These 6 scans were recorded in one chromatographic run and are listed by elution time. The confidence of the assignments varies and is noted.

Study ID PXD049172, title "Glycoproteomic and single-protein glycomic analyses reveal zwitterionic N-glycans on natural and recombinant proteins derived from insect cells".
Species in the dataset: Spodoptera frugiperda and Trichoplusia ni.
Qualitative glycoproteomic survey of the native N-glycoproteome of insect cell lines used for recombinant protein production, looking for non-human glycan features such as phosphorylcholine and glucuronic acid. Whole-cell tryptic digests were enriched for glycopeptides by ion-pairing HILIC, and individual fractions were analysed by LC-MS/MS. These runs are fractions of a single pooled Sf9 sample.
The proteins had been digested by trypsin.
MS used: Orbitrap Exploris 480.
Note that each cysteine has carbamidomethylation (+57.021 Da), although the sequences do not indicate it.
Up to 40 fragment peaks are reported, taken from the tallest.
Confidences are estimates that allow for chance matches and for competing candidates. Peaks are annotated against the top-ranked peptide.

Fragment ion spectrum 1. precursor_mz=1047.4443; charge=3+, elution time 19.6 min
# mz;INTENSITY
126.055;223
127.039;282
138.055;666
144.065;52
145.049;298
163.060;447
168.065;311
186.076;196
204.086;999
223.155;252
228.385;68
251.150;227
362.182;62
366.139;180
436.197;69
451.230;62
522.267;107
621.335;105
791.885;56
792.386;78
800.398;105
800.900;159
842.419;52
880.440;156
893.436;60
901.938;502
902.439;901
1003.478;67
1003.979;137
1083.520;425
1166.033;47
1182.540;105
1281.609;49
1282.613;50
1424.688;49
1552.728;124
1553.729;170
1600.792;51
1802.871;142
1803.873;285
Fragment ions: HexNAc fragment oxonium 138.055; HexNAc fragment oxonium 144.065; HexNAc-2H2O oxonium 168.065; HexNAc-H2O oxonium 186.076; HexNAc oxonium 204.086; a2 223.155; b2 251.150; b3-H2O 362.182; HexHexNAc oxonium 366.139; y3 436.197; b4 451.230; b5 522.267; b6 621.335; Y0++ 800.398; Y0++ isotope 800.900; Y1++ 901.938; Y1++ isotope 902.439; Y2++ 1003.478; Y2++ isotope 1003.979; Y1 1802.871; Y1 isotope 1803.873
Best hit: HIEAAVGSN[Glycan:HexNAc2Hex7]ATITCR
Chance of being right: 0.90
Elemental formula: C123H206N24O68S; Monoisotopic mass: 3139.3120 Da; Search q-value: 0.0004

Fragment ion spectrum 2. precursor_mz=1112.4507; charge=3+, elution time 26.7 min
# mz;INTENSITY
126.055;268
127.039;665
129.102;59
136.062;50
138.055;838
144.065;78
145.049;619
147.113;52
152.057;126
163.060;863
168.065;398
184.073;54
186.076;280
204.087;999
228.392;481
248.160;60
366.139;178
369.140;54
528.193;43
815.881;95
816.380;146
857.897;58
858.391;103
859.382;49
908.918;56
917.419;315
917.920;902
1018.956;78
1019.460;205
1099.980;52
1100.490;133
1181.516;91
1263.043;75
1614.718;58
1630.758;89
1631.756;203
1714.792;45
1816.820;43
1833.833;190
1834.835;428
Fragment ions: y1-H2O 129.102; HexNAc fragment oxonium 138.055; HexNAc fragment oxonium 144.065; y1 147.113; HexNAc-2H2O oxonium 168.065; HexNAc-H2O oxonium 186.076; HexNAc oxonium 204.087; y2 248.160; HexHexNAc oxonium 366.139; Hex2HexNAc oxonium 528.193; Y0++ 815.881; Y0++ isotope 816.380; b8 858.391; Y1++ 917.419; Y1++ isotope 917.920; Y2++ 1018.956; Y2++ isotope 1019.460; Y3++ 1099.980; Y3++ isotope 1100.490; Y0 1630.758; Y0 isotope 1631.756; Y1 1833.833; Y1 isotope 1834.835
Best hit: TSTASHCLTYN[Glycan:HexNAc2Hex8]FTK at M+2
Chance of being right: 0.90
Elemental formula: C134H213N21O74S; Monoisotopic mass: 3332.3270 Da; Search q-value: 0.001

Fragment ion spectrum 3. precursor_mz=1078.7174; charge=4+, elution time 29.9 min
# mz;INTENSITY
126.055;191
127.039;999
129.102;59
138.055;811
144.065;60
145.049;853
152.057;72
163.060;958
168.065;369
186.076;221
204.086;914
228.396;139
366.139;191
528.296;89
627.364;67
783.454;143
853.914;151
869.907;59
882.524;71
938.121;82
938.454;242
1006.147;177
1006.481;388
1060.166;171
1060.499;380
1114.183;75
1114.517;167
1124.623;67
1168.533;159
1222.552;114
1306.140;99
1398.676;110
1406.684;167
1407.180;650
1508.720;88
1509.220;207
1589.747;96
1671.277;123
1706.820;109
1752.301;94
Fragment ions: none made
Best hit: none found

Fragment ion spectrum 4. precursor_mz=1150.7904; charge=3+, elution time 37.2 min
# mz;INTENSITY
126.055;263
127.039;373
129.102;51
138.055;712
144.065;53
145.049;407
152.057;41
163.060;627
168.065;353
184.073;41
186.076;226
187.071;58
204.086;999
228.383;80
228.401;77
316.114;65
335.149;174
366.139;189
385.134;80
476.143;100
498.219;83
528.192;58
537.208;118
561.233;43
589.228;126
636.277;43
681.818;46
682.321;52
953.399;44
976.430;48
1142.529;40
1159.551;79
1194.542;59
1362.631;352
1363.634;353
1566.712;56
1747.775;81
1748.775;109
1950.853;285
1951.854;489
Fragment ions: HexNAc fragment oxonium 138.055; HexNAc fragment oxonium 144.065; HexNAc-2H2O oxonium 168.065; HexNAc-H2O oxonium 186.076; b2 187.071; HexNAc oxonium 204.086; b3 316.114; y2 335.149; HexHexNAc oxonium 366.139; b4 476.143; Hex2HexNAc oxonium 528.192; y4 537.208; a5 561.233; b5 589.228; y5 636.277; y11-NH3 1142.529; y11 1159.551; b12-NH3 1194.542; Y0 1747.775; Y0 isotope 1748.775; Y1 1950.853; Y1 isotope 1951.854
Best hit: DAECLPAGALN[Glycan:HexNAc2Hex8]VSDCR
Chance of being right: 0.90
Elemental formula: C133H220N24O77S2; Monoisotopic mass: 3449.3479 Da; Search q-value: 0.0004

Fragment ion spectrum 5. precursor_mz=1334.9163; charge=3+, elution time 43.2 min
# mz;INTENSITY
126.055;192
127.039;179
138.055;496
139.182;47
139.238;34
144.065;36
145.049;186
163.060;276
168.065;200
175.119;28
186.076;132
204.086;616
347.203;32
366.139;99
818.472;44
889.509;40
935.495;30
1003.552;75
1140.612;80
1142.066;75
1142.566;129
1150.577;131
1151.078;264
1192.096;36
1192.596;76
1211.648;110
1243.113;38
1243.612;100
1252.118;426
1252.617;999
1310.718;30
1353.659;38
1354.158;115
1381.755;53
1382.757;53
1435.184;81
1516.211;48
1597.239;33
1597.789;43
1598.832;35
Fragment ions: HexNAc fragment oxonium 138.055; HexNAc fragment oxonium 144.065; HexNAc-2H2O oxonium 168.065; y1 175.119; HexNAc-H2O oxonium 186.076; HexNAc oxonium 204.086; y3 347.203; HexHexNAc oxonium 366.139; y8 818.472; y9 889.509; y10 1003.552; y11 1140.612; Y0++ 1150.577; Y0++ isotope 1151.078; y12 1211.648; Y1++ 1252.118; Y1++ isotope 1252.617; y13 1310.718; Y2++ 1353.659; Y2++ isotope 1354.158; y14 1381.755; y14 isotope 1382.757
Best hit: STEN[Glycan:HexNAc2Hex8]GTLTDAVAHNAGSLTITAR
Chance of being right: 0.90
Elemental formula: C158H264N32O87; Monoisotopic mass: 4001.7218 Da; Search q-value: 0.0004

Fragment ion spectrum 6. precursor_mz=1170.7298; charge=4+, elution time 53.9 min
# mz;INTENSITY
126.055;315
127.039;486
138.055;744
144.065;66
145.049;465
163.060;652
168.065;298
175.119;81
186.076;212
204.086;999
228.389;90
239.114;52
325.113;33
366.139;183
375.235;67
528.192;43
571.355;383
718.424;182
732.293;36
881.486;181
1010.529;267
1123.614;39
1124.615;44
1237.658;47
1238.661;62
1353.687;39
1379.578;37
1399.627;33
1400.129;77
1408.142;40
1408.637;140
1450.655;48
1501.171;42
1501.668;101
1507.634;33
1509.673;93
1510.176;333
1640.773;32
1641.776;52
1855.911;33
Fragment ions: HexNAc fragment oxonium 138.055; HexNAc fragment oxonium 144.065; HexNAc-2H2O oxonium 168.065; y1 175.119; HexNAc-H2O oxonium 186.076; HexNAc oxonium 204.086; b2 239.114; HexHexNAc oxonium 366.139; y3 375.235; Hex2HexNAc oxonium 528.192; y5 571.355; y6 718.424; b6 732.293; y7 881.486; y8 1010.529; y9 1123.614; y9 isotope 1124.615; y10 1237.658; y10 isotope 1238.661; Y0++ 1408.142; Y1++ 1509.673; y13 1640.773; y13 isotope 1641.776
Best hit: THDNTYN[Glycan:HexNAc2Hex9]DTLQCDNIEYFPVTVR
Chance of being right: 0.90
Elemental formula: C191H295N35O98S; Monoisotopic mass: 4678.8897 Da; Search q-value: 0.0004